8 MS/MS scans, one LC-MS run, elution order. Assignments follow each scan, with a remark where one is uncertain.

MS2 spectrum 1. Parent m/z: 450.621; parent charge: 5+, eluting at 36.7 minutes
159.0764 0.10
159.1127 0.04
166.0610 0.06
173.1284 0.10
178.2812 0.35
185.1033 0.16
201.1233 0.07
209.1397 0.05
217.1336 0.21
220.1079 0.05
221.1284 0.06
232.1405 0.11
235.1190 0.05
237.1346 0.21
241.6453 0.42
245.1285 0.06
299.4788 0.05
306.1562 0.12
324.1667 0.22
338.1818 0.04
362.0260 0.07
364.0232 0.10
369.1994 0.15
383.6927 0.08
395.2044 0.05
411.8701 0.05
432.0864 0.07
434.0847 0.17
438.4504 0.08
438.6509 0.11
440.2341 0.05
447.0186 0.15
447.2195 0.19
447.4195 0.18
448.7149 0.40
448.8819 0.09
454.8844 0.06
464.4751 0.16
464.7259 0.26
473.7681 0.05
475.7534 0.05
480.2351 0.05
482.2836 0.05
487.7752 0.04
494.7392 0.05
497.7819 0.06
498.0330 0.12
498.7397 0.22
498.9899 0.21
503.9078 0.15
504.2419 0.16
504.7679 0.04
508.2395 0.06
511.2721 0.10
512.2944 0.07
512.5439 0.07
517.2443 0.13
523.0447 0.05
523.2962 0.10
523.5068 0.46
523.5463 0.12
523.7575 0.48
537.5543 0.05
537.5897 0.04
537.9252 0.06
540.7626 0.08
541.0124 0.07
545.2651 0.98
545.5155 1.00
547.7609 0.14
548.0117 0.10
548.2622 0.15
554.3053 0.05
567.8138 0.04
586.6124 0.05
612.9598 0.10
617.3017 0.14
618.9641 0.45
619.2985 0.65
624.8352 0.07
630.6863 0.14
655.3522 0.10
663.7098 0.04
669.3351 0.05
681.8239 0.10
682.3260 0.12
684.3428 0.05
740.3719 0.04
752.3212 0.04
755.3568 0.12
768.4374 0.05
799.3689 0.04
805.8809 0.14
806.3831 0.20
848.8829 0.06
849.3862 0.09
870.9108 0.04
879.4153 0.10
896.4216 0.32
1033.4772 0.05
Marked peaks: 232.1405 y2+ +GR | 369.1994 y3+ +H | 185.1033 y3++ | 482.2836 y4+ +L | 241.6453 y4++ | 684.3428 y6+ +SD | 799.3689 y7+ +D | 896.4216 y8+ +P | 448.7149 y8++ | 299.4788 y8+++ | 1033.4772 y9+ +H | 517.2443 y9++ | 617.3017 y11++ +TV | 411.8701 y11+++ | 681.8239 y12++ +E | 454.8844 y12+++ | 755.3568 y13++ +F | 503.9078 y13+++ | 805.8809 y14++ +T | 537.5897 y14+++ | 879.4153 y15++ +F | 586.6124 y15+++ | 618.9641 y16+++ +P | 159.0764 b2+ +AS | 395.2044 b4+ +VH | 740.3719 b7+ +PFT | 508.2395 y9-H2O++ | 447.0186 precursor-H2O^5 | 447.2195 precursor-NH3^5 | 306.1562 int SVH-H2O | 324.1667 int SVH | 338.1818 int TVH | 447.4195 precursor-NH3^5 13C | 504.2419 y13+++ 13C | 537.9252 y14+++ 13C | 619.2985 y16+++ 13C | 682.3260 y12++ 13C | 806.3831 y14++ 13C
Call: ASVHPFTFETVHPDSDLHGR, probability 99%
Modifications: none
Calculated mass: 2248.0661 Da
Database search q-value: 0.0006
Protein match: Uncharacterized isomerase YfhB (yfhB, O31570)

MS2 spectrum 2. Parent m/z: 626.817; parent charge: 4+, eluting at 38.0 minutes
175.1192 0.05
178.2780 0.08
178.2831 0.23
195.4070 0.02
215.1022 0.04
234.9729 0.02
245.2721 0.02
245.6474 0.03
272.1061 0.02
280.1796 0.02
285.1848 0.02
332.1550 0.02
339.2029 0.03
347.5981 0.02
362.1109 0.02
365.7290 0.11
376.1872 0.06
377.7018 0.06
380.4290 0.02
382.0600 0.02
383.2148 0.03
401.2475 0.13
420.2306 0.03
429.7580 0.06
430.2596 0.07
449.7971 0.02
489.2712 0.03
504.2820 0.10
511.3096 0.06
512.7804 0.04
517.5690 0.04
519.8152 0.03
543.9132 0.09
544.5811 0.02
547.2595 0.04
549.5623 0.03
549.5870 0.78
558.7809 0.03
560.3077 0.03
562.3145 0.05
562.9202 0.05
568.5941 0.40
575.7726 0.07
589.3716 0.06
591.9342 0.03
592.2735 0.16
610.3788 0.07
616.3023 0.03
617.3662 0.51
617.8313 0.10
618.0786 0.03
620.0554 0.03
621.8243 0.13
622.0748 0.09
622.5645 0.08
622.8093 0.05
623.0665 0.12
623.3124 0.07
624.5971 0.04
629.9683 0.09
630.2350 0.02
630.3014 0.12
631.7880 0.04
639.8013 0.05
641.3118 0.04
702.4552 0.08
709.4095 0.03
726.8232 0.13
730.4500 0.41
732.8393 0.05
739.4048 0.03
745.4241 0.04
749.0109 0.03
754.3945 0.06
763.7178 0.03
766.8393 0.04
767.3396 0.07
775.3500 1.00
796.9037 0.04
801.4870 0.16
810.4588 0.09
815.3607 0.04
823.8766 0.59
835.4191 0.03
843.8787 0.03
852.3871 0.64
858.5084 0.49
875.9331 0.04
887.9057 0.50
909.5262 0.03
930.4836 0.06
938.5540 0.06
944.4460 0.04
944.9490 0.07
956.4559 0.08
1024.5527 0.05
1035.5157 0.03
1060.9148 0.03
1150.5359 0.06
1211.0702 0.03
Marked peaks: 175.1192 y1+ +R | 641.3118 y5+ | 754.3945 y6+ +L | 377.7018 y6++ | 956.4559 y8+ +SD | 547.2595 y9++ +H | 1150.5359 y10+ +G | 575.7726 y10++ | 639.8013 y11++ +Q | 726.8232 y12++ +C[+71.0371] | 775.3500 y13++ +P | 823.8766 y14++ +P | 549.5870 y14+++ | 852.3871 y15++ +G | 568.5941 y15+++ | 887.9057 y16++ +A | 592.2735 y16+++ | 944.4460 y17++ +L | 629.9683 y17+++ | 504.2820 b4+ | 617.3662 b5+ +I | 730.4500 b6+ +L | 365.7290 b6++ | 801.4870 b7+ +A | 401.2475 b7++ | 858.5084 b8+ +G | 429.7580 b8++ | 875.9331 b16++ | 766.8393 y13-NH3++ | 815.3607 y14-NH3++ | 843.8787 y15-NH3++ | 339.2029 b3-H2O+ | 589.3716 a5+ | 702.4552 a6+ | 622.5645 precursor-NH3++++ | 835.4191 precursor+++ | 272.1061 int PC[+71.0371] | 376.1872 int IDF | 489.2712 int IDFI | 630.3014 y17+++ 13C | 944.9490 y17++ 13C
Call: KIDFILAGPPC[+71.0371]QGHSDLNNHTR, probability 90%
Protein match: Type II methyltransferase M1.BsuMI (ydiO, O34939)

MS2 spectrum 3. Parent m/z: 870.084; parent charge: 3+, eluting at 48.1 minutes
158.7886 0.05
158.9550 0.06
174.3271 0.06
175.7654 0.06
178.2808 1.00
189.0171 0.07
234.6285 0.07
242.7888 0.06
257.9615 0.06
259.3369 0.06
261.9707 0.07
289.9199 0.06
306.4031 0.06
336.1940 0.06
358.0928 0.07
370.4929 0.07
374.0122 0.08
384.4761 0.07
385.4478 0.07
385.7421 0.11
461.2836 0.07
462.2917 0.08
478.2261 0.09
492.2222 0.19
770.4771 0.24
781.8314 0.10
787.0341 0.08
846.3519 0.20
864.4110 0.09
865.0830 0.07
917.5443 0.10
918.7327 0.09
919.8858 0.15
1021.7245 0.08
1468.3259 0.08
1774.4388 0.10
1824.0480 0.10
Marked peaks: 770.4771 y7+ | 385.7421 y7++ | 917.5443 y8+ +F | 492.2222 b8++ | 781.8314 b13++ | 846.3519 b14++ +E | 919.8858 b15++ +F | 864.4110 precursor-NH3+++
Call: HYYPHGVEYGETEEFPVQVVTK, probability 60%

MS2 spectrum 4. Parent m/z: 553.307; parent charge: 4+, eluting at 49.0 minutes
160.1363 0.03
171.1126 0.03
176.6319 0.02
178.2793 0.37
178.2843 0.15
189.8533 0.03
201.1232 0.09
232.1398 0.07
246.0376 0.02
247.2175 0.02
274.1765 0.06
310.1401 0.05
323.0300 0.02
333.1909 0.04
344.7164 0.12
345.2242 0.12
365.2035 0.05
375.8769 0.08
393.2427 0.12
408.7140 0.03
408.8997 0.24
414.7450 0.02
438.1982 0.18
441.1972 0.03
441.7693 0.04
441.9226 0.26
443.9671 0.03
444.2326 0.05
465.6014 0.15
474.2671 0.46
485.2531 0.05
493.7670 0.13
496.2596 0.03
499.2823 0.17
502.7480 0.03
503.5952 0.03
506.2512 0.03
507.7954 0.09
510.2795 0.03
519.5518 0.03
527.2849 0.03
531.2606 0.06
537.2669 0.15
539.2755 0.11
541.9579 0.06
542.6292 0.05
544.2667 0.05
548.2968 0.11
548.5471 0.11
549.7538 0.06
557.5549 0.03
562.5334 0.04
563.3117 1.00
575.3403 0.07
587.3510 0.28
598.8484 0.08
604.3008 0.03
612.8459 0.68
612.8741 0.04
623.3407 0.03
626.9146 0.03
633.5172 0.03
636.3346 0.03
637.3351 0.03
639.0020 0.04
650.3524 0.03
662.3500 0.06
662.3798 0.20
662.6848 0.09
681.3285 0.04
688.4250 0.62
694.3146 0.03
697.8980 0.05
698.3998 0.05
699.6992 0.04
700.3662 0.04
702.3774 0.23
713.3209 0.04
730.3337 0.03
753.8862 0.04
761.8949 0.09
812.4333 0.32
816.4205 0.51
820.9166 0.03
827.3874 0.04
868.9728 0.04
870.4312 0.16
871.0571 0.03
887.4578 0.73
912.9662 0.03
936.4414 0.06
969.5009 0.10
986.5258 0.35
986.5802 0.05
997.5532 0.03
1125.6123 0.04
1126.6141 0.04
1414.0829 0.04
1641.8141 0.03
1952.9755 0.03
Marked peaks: 232.1398 y2+ +GR | 345.2242 y3+ +L | 474.2671 y4+ +E | 587.3510 y5+ +I | 702.3774 y6+ +D | 816.4205 y7+ +N | 408.7140 y7++ | 887.4578 y8+ +A | 444.2326 y8++ | 986.5258 y9+ +V | 493.7670 y9++ | 761.8949 y14++ | 365.2035 b3+ +ARH | 575.3403 b5+ +PL | 688.4250 b6+ +L | 344.7164 b6++ | 393.2427 b7++ +P | 441.7693 b8++ +P | 997.5532 b9+ +D | 499.2823 b9++ | 333.1909 b9+++ | 1125.6123 b10+ +Q | 563.3117 b10++ | 375.8769 b10+++ | 612.8459 b11++ +V | 408.8997 b11+++ | 662.3798 b12++ +V | 441.9226 b12+++ | 697.8980 b13++ +A | 465.6014 b13+++ | 812.4333 b15++ +ND | 541.9579 b15+++ | 868.9728 b16++ +I | 870.4312 y8-NH3+ | 969.5009 y9-NH3+ | 485.2531 y9-NH3++ | 171.1126 int VA | 310.1401 int PPD | 438.1982 int PPDQ | 537.2669 int PPDQV | 636.3346 int PPDQVV | 698.3998 b13++ 13C | 1126.6141 b10+ 13C
Call: ARHPLLPPDQVVANDIELGR, probability 99%
Modifications: none
Calculated mass: 2209.1967 Da
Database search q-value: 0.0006
Protein match: Putative endonuclease MutS2 (mutSB, P94545)

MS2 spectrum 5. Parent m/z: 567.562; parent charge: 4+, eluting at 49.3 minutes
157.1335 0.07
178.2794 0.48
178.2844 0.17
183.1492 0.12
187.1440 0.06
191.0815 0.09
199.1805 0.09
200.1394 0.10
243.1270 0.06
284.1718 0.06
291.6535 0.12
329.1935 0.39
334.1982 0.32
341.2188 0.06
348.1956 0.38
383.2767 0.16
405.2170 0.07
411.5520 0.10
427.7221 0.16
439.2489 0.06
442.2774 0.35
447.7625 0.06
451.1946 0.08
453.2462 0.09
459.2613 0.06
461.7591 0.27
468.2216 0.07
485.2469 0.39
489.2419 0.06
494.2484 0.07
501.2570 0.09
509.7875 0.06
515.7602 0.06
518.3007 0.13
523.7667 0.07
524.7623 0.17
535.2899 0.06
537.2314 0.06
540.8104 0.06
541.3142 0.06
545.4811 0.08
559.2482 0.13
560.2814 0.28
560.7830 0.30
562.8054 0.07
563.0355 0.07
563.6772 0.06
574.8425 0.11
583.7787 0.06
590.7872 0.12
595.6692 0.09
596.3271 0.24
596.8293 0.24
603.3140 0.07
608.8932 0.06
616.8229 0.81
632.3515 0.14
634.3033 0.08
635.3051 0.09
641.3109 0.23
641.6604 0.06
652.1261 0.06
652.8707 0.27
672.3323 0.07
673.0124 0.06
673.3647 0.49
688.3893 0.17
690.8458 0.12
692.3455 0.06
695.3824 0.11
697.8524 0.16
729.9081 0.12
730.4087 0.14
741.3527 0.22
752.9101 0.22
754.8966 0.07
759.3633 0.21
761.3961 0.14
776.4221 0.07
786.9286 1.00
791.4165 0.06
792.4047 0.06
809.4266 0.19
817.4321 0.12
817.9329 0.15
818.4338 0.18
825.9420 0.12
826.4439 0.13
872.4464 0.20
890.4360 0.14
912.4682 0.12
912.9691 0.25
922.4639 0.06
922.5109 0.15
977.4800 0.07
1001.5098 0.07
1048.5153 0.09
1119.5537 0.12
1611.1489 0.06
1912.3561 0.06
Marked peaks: 284.1718 y2+ +HK | 791.4165 y6+ | 977.4800 y8+ +GE | 489.2419 y8++ | 1048.5153 y9+ +A | 524.7623 y9++ | 1119.5537 y10+ +A | 560.2814 y10++ | 616.8229 y11++ +L | 411.5520 y11+++ | 673.3647 y12++ +L | 729.9081 y13++ +I | 786.9286 y14++ +N | 485.2469 b4+ | 243.1270 b4++ | 291.6535 b5++ +P | 695.3824 b6+ +I | 348.1956 b6++ | 809.4266 b7+ +N | 405.2170 b7++ | 922.5109 b8+ +I | 461.7591 b8++ | 518.3007 b9++ +L | 574.8425 b10++ +L | 515.7602 y9-H2O++ | 468.2216 b4-NH3+ | 792.4047 b7-NH3+ | 453.2462 b8-NH3++ | 509.7875 b9-NH3++ | 329.1935 a3+ | 341.2188 int INI | 560.7830 y10++ 13C | 730.4087 y13++ 13C
Call: KNNQPINILLAAGELEQHHK, probability 98%
Modifications: none
Calculated mass: 2266.2182 Da
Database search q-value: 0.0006
Protein match: Ferri-bacillibactin esterase BesA (besA, O32102)

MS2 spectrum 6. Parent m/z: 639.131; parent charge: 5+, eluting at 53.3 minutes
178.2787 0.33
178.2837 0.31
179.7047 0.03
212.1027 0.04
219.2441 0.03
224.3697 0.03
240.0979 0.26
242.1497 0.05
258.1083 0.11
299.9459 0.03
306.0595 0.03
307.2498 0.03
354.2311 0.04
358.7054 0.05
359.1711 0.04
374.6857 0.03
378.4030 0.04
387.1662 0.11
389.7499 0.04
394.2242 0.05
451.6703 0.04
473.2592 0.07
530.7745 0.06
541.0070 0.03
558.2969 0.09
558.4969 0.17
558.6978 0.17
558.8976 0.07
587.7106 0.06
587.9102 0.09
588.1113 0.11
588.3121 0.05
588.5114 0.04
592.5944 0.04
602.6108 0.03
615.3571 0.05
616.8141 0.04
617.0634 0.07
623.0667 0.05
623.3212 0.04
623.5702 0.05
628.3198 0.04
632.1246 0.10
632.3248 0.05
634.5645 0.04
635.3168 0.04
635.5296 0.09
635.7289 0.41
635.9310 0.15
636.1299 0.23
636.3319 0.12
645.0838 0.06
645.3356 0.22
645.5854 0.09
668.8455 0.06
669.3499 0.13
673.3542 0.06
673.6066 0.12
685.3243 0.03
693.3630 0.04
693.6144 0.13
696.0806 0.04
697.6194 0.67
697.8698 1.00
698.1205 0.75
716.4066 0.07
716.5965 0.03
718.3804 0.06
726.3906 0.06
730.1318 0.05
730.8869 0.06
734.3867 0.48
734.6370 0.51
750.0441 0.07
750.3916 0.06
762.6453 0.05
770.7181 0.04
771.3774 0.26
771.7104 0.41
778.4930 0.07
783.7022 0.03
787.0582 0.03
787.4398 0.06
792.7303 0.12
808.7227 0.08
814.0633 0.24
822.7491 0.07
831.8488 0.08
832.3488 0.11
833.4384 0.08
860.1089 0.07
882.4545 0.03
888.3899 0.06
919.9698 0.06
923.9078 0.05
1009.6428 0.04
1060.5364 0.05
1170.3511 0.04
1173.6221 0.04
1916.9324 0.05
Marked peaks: 615.3571 y5+ | 716.4066 y6+ +T | 358.7054 y6++ | 787.4398 y7+ +A | 394.2242 y7++ | 473.2592 y9++ +SA | 1060.5364 y10+ +D | 530.7745 y10++ | 1173.6221 y11+ +L | 668.8455 y12++ +Y | 718.3804 y13++ +V | 558.2969 y25^5 | 587.7106 y26^5 +F | 258.1083 b2+ +EQ | 240.0979 b2-H2O+ | 387.1662 b3-H2O+ | 919.9698 b16-NH3++ | 635.5296 precursor-H2O^5 | 635.7289 precursor-NH3^5 | 558.4969 y25^5 13C | 558.6978 y25^5 13C2 | 558.8976 y25^5 13C3 | 587.9102 y26^5 13C | 588.1113 y26^5 13C2 | 588.3121 y26^5 13C3 | 635.9310 precursor-NH3^5 13C | 636.1299 precursor-NH3^5 13C2 | 636.3319 precursor-NH3^5 13C3
Call: EQFPILHQQVNGHDLVYLDSAATSQKPR, probability 90%
Modifications: none
Calculated mass: 3190.6160 Da
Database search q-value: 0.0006
Protein match: Cysteine desulfurase SufS (sufS, O32164)

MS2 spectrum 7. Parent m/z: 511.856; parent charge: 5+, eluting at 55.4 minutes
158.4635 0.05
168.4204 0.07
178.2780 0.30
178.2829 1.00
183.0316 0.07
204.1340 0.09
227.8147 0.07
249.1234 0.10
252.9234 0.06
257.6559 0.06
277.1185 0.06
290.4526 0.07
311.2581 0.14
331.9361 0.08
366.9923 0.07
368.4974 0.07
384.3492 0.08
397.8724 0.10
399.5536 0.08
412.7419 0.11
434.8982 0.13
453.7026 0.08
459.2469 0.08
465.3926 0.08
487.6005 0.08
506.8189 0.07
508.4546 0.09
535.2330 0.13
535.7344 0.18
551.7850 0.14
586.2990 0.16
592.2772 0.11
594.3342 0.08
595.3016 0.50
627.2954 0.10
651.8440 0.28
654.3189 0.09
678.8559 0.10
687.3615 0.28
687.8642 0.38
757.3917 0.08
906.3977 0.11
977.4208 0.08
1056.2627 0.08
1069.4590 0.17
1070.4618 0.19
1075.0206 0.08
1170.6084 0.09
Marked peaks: 204.1340 y2+ +GK | 412.7419 y7++ | 551.7850 y9++ +YD | 595.3016 y10++ +S | 651.8440 y11++ +L | 434.8982 y11+++ | 687.3615 y12++ +A | 277.1185 b2+ +FE | 906.3977 b7+ | 453.7026 b7++ | 1069.4590 b8+ +Y | 535.2330 b8++ | 627.2954 b10++ +IA | 586.2990 y10-H2O++ | 249.1234 a2+ | 508.4546 precursor-NH3^5 | 687.8642 y12++ 13C | 1070.4618 b8+ 13C
Call: FENRPMMYIALSYDHRIVDGK, probability 90%
Modifications: none
Calculated mass: 2554.2461 Da
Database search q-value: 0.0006
Protein match: Dihydrolipoyllysine-residue succinyltransferase component of 2-oxoglutarate dehydrogenase complex (odhB, P16263)

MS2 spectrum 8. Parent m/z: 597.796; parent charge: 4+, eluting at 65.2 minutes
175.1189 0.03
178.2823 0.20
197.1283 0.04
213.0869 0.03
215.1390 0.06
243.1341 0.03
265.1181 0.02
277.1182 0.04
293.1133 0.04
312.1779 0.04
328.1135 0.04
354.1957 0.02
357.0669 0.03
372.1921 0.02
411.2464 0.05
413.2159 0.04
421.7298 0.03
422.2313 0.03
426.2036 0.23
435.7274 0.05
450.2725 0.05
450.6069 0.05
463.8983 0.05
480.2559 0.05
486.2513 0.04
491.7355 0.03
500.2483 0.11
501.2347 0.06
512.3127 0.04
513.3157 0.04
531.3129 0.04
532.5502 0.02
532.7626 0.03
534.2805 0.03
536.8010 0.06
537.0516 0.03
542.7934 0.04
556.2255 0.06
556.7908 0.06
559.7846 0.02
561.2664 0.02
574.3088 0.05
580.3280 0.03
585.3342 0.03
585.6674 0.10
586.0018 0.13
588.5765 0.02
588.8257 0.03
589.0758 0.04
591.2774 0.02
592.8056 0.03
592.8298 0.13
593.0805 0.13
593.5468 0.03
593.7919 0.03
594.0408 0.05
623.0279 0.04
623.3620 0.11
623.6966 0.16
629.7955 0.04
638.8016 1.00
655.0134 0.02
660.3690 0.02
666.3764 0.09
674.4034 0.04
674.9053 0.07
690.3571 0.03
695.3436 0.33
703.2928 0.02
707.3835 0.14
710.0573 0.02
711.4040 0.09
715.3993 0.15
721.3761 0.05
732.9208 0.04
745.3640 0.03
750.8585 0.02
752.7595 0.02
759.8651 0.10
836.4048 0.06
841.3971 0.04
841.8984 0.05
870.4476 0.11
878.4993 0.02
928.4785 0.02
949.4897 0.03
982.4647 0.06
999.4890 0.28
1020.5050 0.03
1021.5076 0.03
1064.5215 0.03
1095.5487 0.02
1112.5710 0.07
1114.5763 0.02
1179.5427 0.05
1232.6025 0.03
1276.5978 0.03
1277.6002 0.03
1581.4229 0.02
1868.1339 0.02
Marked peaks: 175.1189 y1+ +R | 312.1779 y2+ +H | 411.2464 y3+ +V | 574.3088 y4+ +Y | 721.3761 y5+ +F | 836.4048 y6+ +D | 949.4897 y7+ +L | 1064.5215 y8+ +D | 532.7626 y8++ | 1179.5427 y9+ +D | 1276.5978 y10+ +P | 638.8016 y10++ | 426.2036 y10+++ | 695.3436 y11++ +L | 463.8983 y11+++ | 759.8651 y12++ +E | 841.3971 y13++ +Y | 561.2664 y13+++ | 480.2559 b5+ | 707.3835 b7+ +IN | 354.1957 b7++ | 870.4476 b8+ +Y | 435.7274 b8++ | 999.4890 b9+ +E | 500.2483 b9++ | 1112.5710 b10+ +L | 556.7908 b10++ | 629.7955 y10-H2O++ | 750.8585 y12-H2O++ | 690.3571 b7-NH3+ | 982.4647 b9-NH3+ | 491.7355 b9-NH3++ | 1095.5487 b10-NH3+ | 213.0869 int PD | 215.1390 int EL-CO | 243.1341 int EL | 265.1181 int YE-CO | 293.1133 int YE | 328.1135 int PDD | 556.2255 int PDDLD | 703.2928 int PDDLDF | 841.8984 y13++ 13C | 1277.6002 y10+ 13C
Call: GVSHVINYELPDDLDFYVHR, probability 99%
Modifications: none
Calculated mass: 2387.1546 Da
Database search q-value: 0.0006
Protein match: DEAD-box ATP-dependent RNA helicase CshB (cshB, P54475)

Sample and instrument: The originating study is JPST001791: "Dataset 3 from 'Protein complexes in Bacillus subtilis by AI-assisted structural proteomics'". Sample: Bacillus subtilis subsp. subtilis str. 168. Recorded for this sample: strain: 168; material: cells, soluble proteome; treatment: in-cell crosslinking with DSSO; extract: crosslinked peptides enriched by cation exchange and size exclusion chromatography. For digestion, trypsin was used. Data acquired on Orbitrap Fusion Lumos.